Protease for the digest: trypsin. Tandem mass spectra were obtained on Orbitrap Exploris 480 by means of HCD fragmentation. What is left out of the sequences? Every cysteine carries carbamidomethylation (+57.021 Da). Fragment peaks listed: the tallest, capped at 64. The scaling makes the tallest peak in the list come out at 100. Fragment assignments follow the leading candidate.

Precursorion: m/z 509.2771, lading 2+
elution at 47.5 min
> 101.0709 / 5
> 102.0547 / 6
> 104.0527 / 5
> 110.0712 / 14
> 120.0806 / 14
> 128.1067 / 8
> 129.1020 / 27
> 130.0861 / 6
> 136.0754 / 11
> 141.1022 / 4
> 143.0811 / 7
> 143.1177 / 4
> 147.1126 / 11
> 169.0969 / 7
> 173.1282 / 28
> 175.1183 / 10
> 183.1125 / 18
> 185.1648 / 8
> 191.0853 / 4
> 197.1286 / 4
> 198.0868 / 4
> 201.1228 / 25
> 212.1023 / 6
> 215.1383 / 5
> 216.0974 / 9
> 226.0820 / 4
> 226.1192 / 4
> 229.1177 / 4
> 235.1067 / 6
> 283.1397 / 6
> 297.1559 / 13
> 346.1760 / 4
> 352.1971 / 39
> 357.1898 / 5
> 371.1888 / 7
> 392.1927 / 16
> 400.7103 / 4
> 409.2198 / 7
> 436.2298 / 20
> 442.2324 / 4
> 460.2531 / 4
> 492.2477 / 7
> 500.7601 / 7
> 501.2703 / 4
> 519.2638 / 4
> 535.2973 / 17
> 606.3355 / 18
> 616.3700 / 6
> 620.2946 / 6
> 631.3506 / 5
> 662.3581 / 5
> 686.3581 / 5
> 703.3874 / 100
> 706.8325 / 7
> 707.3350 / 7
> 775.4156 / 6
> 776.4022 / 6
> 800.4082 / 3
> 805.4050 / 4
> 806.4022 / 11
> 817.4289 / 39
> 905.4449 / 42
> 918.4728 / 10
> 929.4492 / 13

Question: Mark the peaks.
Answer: imm. F (120.0806); int. PA-CO (141.1022); int. PA (169.0969); a2 (173.1282); y1 (175.1183); b2-H2O (183.1125); int. TN-H2O (198.0868); b2 (201.1228); int. NP (212.1023); int. TN (216.0974); int. NPA (283.1397); b3-H2O (297.1559); y6++ (352.1971); y7++ (409.2198); y3 (436.2298); precursor-NH3++ (500.7601); y4 (535.2973); y5 (606.3355); y6-NH3 (686.3581); y6 (703.3874); y7-NH3 (800.4082); y7 (817.4289); y8 (918.4728)

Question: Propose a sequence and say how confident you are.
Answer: VTNPAVFNR, 0.99